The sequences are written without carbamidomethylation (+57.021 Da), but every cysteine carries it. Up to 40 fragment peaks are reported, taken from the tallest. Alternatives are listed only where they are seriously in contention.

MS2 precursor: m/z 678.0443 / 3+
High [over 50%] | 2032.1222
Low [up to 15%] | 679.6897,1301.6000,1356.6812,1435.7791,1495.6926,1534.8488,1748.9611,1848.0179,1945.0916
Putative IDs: {"SPVK[hydroxyisobutyryl]VTLSEGPHHVALFK": "long shot"}
Observed mass: 2031.111 Da
What each peak is:
1435.7791: y13
1534.8488: y14
1748.9611: y15
1848.0179: y16
1945.0916: y17
2032.1222: prec

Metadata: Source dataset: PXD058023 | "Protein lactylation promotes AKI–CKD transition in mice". Organism of origin: Mus musculus. Sample conditions: material: kidney. The enzyme used for digestion was trypsin. Data acquired on timsTOF Pro. Processing: isotope clusters collapsed and converted to charge 1; other peaks left as measured.